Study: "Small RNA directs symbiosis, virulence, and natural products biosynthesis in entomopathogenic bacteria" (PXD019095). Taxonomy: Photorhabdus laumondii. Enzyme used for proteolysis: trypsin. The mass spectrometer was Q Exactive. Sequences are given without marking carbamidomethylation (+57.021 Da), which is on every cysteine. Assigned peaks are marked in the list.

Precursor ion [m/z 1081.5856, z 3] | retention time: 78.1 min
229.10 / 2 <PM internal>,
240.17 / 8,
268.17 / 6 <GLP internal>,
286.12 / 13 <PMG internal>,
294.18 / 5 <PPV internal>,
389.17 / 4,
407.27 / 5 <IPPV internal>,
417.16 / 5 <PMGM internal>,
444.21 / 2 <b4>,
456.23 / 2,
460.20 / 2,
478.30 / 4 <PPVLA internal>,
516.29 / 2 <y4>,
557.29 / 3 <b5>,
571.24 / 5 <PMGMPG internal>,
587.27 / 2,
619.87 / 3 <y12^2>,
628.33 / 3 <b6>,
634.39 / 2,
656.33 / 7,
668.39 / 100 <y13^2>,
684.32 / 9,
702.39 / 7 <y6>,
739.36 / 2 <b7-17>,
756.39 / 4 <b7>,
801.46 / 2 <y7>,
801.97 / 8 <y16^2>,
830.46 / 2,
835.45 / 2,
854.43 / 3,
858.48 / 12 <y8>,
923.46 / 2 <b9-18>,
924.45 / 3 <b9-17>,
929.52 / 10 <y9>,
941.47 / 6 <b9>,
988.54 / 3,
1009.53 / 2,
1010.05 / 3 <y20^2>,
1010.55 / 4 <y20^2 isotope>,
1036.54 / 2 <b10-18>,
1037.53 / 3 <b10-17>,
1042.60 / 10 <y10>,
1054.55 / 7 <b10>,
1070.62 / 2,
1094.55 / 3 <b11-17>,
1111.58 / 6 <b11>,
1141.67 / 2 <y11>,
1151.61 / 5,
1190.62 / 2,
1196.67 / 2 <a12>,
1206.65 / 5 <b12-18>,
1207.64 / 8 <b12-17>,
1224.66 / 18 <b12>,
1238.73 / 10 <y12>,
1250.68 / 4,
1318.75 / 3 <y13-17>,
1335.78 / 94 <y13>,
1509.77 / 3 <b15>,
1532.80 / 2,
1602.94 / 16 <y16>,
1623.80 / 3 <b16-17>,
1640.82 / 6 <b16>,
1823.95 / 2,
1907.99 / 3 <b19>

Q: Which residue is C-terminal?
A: That is arginine (R).

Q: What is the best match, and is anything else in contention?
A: LSENLAQGQIGLPMGMPGIPPVLAGVSVNNLR, probability 99%

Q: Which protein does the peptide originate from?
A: NADH-quinone oxidoreductase (nuoG, A0A6L9JWE0), residues 873 to 904.